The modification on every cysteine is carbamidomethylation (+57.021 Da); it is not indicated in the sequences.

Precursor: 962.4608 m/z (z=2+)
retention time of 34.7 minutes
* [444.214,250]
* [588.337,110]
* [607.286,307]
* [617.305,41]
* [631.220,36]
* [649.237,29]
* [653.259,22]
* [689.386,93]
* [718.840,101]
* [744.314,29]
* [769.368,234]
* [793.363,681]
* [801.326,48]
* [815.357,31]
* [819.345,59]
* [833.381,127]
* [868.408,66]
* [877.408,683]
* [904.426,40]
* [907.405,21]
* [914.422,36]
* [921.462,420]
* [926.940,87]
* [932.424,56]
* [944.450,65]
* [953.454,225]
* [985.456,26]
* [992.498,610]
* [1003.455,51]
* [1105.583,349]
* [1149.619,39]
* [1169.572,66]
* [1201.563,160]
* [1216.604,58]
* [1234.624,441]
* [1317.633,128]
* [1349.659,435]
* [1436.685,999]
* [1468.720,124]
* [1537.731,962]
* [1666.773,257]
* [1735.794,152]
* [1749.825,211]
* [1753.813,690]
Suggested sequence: AVSETSDELAKWYGPDR
Confidence: firm
Modifications: none; Theoretical neutral mass: 1922.9010 Da; Explained intensity: 90%; Cleavages seen: 14 of 16; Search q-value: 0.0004; Neutral mass: 1922.907 Da
Marked peaks: 444.214 (y4) | 607.286 (y5) | 793.363 (y6) | 921.462 (y7) | 992.498 (y8) | 1105.583 (y9) | 1234.624 (y10) | 1349.659 (y11) | 1436.685 (y12) | 718.840 (y12²⁺) | 1666.773 (y14) | 1753.813 (y15) | 877.408 (y15²⁺) | 926.940 (y16²⁺) | 819.345 (b8) | 932.424 (b9) | 1003.455 (b10) | 1317.633 (b12) | 1537.731 (b14) | 769.368 (b14²⁺) | 1749.825 (b16) | 904.426 (y7-NH3) | 1216.604 (y10-H2O) | 1735.794 (y15-H2O) | 868.408 (y15-H2O²⁺) | 801.326 (b8-H2O) | 914.422 (b9-H2O) | 985.456 (b10-H2O) | 953.454 (prec-H2O²⁺)

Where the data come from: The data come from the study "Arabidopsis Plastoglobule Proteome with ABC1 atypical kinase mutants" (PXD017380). The sample derives from Arabidopsis thaliana. Recorded for this sample: strain: Col-0; time: 2.5 weeks growth; medium: soil, 16 hour photoperiod. Proteins were proteolysed with trypsin. Mass spectrometer: Q Exactive.